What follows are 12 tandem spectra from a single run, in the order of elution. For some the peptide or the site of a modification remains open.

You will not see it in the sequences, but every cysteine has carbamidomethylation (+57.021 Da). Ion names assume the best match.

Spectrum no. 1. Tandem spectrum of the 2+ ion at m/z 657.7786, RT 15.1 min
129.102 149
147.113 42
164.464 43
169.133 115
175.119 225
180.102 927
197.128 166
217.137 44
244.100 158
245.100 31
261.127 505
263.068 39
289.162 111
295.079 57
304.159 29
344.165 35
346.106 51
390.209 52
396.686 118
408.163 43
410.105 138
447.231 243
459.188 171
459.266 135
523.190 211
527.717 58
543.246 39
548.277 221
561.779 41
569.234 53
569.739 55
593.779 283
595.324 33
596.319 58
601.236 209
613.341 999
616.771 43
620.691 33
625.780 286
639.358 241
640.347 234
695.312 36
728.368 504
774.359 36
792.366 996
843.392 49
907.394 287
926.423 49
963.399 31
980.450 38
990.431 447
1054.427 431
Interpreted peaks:
175.119  y1
217.137  a2
289.162  y2
390.209  y3
396.686  y7^2
408.163  b3
410.105  int. MM[+31.9898]D
447.231  y4
523.190  b4
548.277  y5
569.234  y10-64^2
569.739  y10-64^2 13C
601.236  y10^2
625.780  precursor-64^2
695.312  y6
728.368  y7-64
774.359  y7-18
792.366  y7
843.392  y8-64
907.394  y8
Proposed sequence: LMM[+31.9898]DPM[+15.9949]TGTNR
How sure: likely, 75%
Not ruled out: LM[+31.9898]MDPM[+15.9949]TGTNR, long shot, 10%
Neutral mass: 1313.543 Da

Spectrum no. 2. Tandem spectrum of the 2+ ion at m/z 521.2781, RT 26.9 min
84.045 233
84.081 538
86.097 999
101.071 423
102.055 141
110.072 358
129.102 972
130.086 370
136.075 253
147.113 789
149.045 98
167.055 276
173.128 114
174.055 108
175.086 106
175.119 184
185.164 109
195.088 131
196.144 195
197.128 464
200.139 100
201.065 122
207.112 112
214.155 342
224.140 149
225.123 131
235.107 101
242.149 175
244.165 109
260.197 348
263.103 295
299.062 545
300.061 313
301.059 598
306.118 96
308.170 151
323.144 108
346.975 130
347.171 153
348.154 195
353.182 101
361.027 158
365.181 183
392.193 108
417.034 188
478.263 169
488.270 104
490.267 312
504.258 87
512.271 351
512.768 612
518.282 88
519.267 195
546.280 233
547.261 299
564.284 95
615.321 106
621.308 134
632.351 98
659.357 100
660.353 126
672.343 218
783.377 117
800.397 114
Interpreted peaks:
84.045  immonium Q-17
84.081  immonium K-17
86.097  immonium L/I
101.071  a1
110.072  immonium H
129.102  y1-18
130.086  y1-17
147.113  y1
195.088  int. GH
214.155  a2
224.140  b2-18
225.123  b2-17
242.149  b2
308.170  y4^2
323.144  int. QGH
347.171  y2-18
348.154  y2-17
353.182  b3-17
365.181  y2
392.193  y6-17^2
478.263  y3
512.271  precursor-18^2
512.768  precursor-17^2
546.280  b5-18
547.261  b5-17
564.284  b5
615.321  y4
659.357  b6-18
660.353  b6-17
672.343  y5
783.377  y6-17
800.397  y6
Proposed sequence: QLQGHIW[+31.9898]K
How sure: very likely, 90%
Modified residues: dioxidation on W7
Molecular formula: C47H72N14O13
Monoisotopic mass: 1040.5403 Da
Share of listed intensity explained: 59%
From protein: Enolase-phosphatase E1 (A0A7M7Q3N3)
Protein positions: 114-121
Neutral mass: 1040.542 Da

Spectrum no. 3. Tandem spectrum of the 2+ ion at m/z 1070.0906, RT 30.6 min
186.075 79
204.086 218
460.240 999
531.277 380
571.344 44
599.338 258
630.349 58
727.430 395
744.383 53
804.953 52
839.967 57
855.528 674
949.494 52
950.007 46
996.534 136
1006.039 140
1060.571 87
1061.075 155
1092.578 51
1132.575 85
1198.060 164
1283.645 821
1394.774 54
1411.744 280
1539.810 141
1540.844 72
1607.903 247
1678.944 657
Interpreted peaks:
460.240  y4
531.277  y5
571.344  a5
599.338  b5
630.349  y6
727.430  b6
744.383  y7
839.967  b15^2
855.528  b7
996.534  b18^2
1060.571  precursor-18^2
1061.075  precursor-17^2
1283.645  y12
1394.774  b12
1411.744  y13
1539.810  y14
1607.903  b14
1678.944  b15
Proposed sequence: KLEEVKKPEEALNVAPSEK as its M+1 isotope
How sure: very likely, 90%
Modified residues: none
Molecular formula: C94H160N24O32
Monoisotopic mass: 2137.1630 Da
Share of listed intensity explained: 85%
From protein: Uncharacterized protein (A0A7M7IMA8)
Protein positions: 111-129
Neutral mass: 2138.167 Da (M+1 peak)

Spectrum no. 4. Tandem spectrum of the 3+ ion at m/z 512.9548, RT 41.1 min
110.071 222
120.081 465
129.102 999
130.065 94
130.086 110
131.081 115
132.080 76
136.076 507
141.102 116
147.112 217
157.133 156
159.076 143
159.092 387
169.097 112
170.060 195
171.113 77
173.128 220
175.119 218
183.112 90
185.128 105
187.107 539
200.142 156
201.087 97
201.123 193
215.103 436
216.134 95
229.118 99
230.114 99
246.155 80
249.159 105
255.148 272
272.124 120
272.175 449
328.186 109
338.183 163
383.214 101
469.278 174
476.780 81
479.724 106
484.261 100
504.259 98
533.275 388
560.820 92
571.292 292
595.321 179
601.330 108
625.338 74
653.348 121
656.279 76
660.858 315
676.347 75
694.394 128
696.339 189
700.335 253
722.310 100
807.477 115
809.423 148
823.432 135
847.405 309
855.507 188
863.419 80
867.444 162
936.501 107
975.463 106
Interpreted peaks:
136.076  immonium Y
175.119  y1
216.134  b2
338.183  y2
560.820  y9^2
595.321  y4
625.338  y10^2
660.858  y11^2
694.394  y5
807.477  y6
936.501  y7
Proposed sequence: SKAEALELVKEYR as its M+1 isotope
How sure: near certain, 99%
Modified residues: none
Molecular formula: C68H114N18O22
Monoisotopic mass: 1534.8355 Da
Share of listed intensity explained: 17%
From protein: Peptidyl-prolyl cis-trans isomerase (100113537, A0A7M7R1T5)
Protein positions: 80-92
Neutral mass: 1535.843 Da (M+1 peak)

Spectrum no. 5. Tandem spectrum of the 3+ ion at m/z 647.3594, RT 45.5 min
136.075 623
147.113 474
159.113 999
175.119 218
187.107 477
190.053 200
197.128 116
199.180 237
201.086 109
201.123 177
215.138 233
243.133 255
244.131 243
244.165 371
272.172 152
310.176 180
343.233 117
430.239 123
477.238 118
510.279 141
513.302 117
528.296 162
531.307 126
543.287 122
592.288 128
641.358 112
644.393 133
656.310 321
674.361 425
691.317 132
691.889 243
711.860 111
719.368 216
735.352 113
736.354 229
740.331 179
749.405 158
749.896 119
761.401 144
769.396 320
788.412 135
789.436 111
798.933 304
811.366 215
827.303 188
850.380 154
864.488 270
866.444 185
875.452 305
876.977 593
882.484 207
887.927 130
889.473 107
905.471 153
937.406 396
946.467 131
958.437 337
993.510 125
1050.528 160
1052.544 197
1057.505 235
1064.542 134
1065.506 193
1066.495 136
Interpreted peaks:
136.075  immonium Y
147.113  y1
159.113  a2
187.107  b2
244.131  b3
310.176  y2
641.358  y11^2
691.889  y12^2
749.405  y13^2
798.933  y14^2
876.977  y16^2
Proposed sequence: SVGVVDTPDKKGFTVVYK as its M+1 isotope
How sure: very likely, 85%
Not ruled out: something else, long shot, 15%
Modified residues: none
Molecular formula: C89H143N21O27
Monoisotopic mass: 1938.0462 Da
Share of listed intensity explained: 31%
From protein: Large ribosomal subunit protein eL28 (A0A7M7T695)
Protein positions: 50-67
Neutral mass: 1939.056 Da (M+1 peak)

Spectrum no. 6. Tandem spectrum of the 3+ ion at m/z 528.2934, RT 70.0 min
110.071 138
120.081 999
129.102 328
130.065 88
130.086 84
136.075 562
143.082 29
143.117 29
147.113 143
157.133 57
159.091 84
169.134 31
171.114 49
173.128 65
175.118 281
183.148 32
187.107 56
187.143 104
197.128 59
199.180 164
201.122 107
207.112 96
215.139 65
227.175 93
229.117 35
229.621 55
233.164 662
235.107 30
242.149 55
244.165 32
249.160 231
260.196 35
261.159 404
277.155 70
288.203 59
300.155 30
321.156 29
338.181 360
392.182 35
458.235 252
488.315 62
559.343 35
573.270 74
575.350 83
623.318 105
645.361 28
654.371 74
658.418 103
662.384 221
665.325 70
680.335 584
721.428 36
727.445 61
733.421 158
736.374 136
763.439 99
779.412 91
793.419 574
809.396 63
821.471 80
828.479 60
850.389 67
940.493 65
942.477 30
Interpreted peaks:
120.081  immonium F
175.118  y1
288.203  y2
488.315  y4
575.350  y5
645.361  y6-17
662.384  y6
665.325  b5
733.421  y7
736.374  b6
Proposed sequence: M[+15.9949]KEFLALASSSLLR as its M+1 isotope
How sure: near certain, 99%
Modified residues: oxidation on M1
Molecular formula: C70H120N18O21S
Monoisotopic mass: 1580.8596 Da
Share of listed intensity explained: 23%
From protein: Membrane-associated protein Hem (100118019, A0A7M7G360)
Protein positions: 1051-1064
Neutral mass: 1581.858 Da (M+1 peak)

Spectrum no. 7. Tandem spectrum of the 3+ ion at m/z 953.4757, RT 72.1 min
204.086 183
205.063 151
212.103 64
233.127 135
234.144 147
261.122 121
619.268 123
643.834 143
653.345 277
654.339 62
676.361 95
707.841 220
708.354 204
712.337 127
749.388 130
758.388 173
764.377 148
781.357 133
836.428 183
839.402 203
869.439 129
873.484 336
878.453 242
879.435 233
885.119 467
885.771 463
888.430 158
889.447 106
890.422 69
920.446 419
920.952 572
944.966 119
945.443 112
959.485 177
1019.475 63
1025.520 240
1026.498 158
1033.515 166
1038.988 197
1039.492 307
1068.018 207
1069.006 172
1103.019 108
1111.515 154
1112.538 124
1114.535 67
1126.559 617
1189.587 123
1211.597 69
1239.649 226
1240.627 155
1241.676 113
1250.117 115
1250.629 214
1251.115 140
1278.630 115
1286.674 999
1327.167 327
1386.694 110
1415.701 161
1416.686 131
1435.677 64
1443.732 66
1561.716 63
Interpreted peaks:
205.063  b2
234.144  y2
707.841  b13^2
878.453  y8
1025.520  y9
1126.559  y10
1239.649  y11
1250.117  y22^2
1250.629  y22^2 13C
1278.630  y23^2
1327.167  y24^2
1386.694  y12
1443.732  y13
Proposed sequence: GM[+15.9949]PGPNNTRVPNYGFITFEDTTVVSK as its M+1 isotope
How sure: very likely, 90%
Modified residues: oxidation on M2
Molecular formula: C126H193N33O41S
Monoisotopic mass: 2856.3752 Da
Share of listed intensity explained: 22%
Neutral mass: 2857.405 Da (M+1 peak)

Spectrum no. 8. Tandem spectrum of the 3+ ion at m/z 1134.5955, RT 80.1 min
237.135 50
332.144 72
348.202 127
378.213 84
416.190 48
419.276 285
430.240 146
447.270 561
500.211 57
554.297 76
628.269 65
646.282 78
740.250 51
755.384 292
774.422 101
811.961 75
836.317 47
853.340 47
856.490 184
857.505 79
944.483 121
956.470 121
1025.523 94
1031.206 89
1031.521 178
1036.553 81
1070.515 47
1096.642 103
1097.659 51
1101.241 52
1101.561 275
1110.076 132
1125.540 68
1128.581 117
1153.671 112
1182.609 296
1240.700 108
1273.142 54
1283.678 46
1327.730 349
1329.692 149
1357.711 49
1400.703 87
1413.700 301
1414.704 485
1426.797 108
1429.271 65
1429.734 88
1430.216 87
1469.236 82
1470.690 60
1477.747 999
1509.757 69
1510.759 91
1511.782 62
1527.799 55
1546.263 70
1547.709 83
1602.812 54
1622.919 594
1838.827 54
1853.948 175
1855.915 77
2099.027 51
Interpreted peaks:
348.202  int. PLH
419.276  a4
430.240  y4
447.270  b4
774.422  b14^2
856.490  y8
944.483  b17^2
1036.553  b19^2
1101.241  y30^3
1101.561  b20-17^2
1110.076  b20^2
1128.581  precursor-17^3
1182.609  y11
1273.142  b23^2
1283.678  y23^2
1329.692  y12
1400.703  y13
1469.236  y27-17^2
1477.747  y27^2
1546.263  y28^2
1602.812  y29^2
1853.948  y17
Proposed sequence: VPLHPGSFNLITRDPENLAFPNDLAIEPASR as its M+1 isotope
How sure: very likely, 90%
Modified residues: none
Molecular formula: C153H238N42O46
Monoisotopic mass: 3399.7575 Da
Share of listed intensity explained: 47%
From protein: Bee-milk protein (100116091, A0A7M6UFA6)
Protein positions: 331-361
Neutral mass: 3400.765 Da (M+1 peak)

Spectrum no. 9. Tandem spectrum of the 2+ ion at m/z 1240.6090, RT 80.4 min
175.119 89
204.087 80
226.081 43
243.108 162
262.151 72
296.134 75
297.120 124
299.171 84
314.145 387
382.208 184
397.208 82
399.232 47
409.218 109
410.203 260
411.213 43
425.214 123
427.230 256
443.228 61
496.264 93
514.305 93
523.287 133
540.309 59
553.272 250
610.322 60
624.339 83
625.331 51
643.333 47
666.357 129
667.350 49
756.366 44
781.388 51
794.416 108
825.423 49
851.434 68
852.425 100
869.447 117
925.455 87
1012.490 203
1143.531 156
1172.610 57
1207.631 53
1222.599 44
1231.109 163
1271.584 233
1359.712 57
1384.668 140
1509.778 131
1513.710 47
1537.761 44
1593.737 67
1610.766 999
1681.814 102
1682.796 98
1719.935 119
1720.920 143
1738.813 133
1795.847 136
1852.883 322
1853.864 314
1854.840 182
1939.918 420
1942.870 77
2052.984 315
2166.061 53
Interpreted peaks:
175.119  y1
226.081  b2-17
243.108  b2
262.151  y2
296.134  b3-18
297.120  b3-17
299.171  int. NAI
314.145  b3
399.232  a4
409.218  b4-18
410.203  b4-17
425.214  y3
427.230  b4
523.287  b5-17
540.309  b5
553.272  y5
610.322  b6-17
666.357  y6
781.388  b9-17
794.416  y7
851.434  b10-18
852.425  b10-17
869.447  b10
925.455  y8
1012.490  y9
1143.531  y10
1231.109  precursor-18^2
1271.584  y11
1384.668  y12
1513.710  y13
1593.737  y14-17
1610.766  y14
1681.814  y15
1738.813  y16
1795.847  y17
2052.984  y20
2166.061  y21
Proposed sequence: QNAILSGGGAPEIQMSMQLGAYSR as its M+1 isotope
How sure: near certain, 99%
Modified residues: none
Molecular formula: C104H171N31O35S2
Monoisotopic mass: 2478.1995 Da
Share of listed intensity explained: 66%
From protein: T-complex protein 1 subunit delta (100118805, A0A7M7G3I7)
Protein positions: 408-431
Neutral mass: 2479.203 Da (M+1 peak)

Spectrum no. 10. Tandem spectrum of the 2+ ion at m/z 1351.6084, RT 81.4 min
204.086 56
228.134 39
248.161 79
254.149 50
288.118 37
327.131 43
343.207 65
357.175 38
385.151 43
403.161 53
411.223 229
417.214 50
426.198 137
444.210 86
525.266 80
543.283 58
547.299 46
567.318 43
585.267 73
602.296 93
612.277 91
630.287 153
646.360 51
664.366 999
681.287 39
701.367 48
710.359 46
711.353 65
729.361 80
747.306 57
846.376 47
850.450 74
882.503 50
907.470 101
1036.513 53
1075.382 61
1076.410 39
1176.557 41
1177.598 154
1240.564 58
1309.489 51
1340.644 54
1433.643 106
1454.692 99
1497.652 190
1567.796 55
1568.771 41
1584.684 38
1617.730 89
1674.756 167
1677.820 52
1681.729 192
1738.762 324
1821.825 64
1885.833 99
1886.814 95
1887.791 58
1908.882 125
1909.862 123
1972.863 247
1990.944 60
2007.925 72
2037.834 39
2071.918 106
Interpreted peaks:
228.134  int. AGV
248.161  y2
254.149  int. PGV
288.118  int. SEA
357.175  int. EAGV
385.151  b3-18
403.161  b3
411.223  y3
417.214  int. PGVY
567.318  y5
602.296  a6
612.277  b6-18
630.287  b6
646.360  y6-18
664.366  y6
701.367  a7
711.353  b7-18
729.361  b7
850.450  y7
907.470  y8
1036.513  y9
1240.564  y11
1497.652  y13
1584.684  y14
1617.730  y15-64
1674.756  y16-64
1681.729  y15
1738.762  y16
1821.825  y17-64
1885.833  y17
1972.863  y18
2007.925  y19-64
2037.834  b19
2071.918  y19
Proposed sequence: WSEAGVVSFGPSPCGM[+15.9949]EGWPGVYTK as its M+1 isotope
How sure: near certain, 99%
Modified residues: oxidation on M16
Molecular formula: C122H173N29O37S2
Monoisotopic mass: 2700.1989 Da
Share of listed intensity explained: 66%
From protein: CLIP domain-containing serine protease (100114471, A0A7M6UD36)
Protein positions: 346-370
Neutral mass: 2701.202 Da (M+1 peak)

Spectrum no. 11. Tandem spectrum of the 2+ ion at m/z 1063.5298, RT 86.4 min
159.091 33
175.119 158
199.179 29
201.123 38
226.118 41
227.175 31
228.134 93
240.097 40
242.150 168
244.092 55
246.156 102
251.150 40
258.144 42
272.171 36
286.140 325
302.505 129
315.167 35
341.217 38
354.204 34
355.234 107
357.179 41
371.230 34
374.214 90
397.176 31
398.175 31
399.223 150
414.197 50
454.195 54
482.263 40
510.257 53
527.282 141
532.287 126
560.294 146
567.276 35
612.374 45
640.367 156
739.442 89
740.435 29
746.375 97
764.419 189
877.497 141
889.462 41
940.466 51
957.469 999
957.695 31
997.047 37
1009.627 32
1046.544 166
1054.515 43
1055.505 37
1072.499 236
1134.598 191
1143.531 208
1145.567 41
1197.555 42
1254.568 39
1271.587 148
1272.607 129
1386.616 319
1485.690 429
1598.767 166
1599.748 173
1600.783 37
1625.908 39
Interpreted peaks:
159.091  immonium W
175.119  y1
199.179  int. IL-28
227.175  int. IL
242.150  int. LQ
244.092  int. DQ
246.156  y2
258.144  a3
286.140  b3
341.217  int. QIV
355.234  int. ILQ
371.230  a4
374.214  y3
399.223  b4
414.197  int. VDQA
510.257  b5-17
527.282  b5
560.294  y4
612.374  a6
640.367  b6
739.442  b7
746.375  y5
957.469  y7
1054.515  precursor-17^2
1072.499  y8
1143.531  y9
1254.568  y10-17
1271.587  y10
1386.616  y11
1485.690  y12
1598.767  y13
Proposed sequence: GDILQIVDQADPNWWQAR as its M+1 isotope
How sure: near certain, 99%
Modified residues: none
Molecular formula: C95H141N27O29
Monoisotopic mass: 2124.0389 Da
Share of listed intensity explained: 68%
Neutral mass: 2125.045 Da (M+1 peak)

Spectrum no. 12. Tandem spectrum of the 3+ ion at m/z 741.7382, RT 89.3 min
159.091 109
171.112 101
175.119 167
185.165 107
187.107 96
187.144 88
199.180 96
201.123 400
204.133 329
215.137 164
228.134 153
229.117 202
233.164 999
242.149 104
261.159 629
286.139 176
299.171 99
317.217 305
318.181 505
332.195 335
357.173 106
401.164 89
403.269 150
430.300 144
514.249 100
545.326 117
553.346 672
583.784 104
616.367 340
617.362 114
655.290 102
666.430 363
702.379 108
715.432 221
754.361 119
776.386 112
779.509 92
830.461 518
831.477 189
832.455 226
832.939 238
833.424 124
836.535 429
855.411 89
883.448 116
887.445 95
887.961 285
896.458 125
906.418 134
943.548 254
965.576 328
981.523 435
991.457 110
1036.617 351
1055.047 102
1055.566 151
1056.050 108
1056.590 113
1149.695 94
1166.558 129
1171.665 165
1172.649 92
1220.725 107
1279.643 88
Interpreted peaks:
171.112  int. GI
187.107  y2-17
201.123  int. DL-28
204.133  y2
229.117  int. DL
233.164  a2
242.149  int. IQ
261.159  b2
286.139  int. DVA
299.171  int. GIQ
317.217  y3
318.181  b3
401.164  int. DVAD
430.300  y4
545.326  y5
583.784  b10^2
616.367  y6
715.432  y7
830.461  y8
896.458  y16^2
906.418  b8-17
943.548  y9
981.523  y18^2
1055.047  y19^2
1166.558  b10
1171.665  y11
1279.643  b11
Proposed sequence: LFGIQGFCKDLLDVADILGK as its M+1 isotope
How sure: near certain, 99%
Modified residues: only the fixed ones
Molecular formula: C102H164N24O29S
Monoisotopic mass: 2221.1817 Da
Share of listed intensity explained: 52%
From protein: GrpE protein homolog (100115704, A0A7M7G9P7)
Protein positions: 116-135
Neutral mass: 2222.193 Da (M+1 peak)

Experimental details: The sample analysed here came from Nasonia vitripennis. The protease here was trypsin. Instrument used: Q Exactive HF.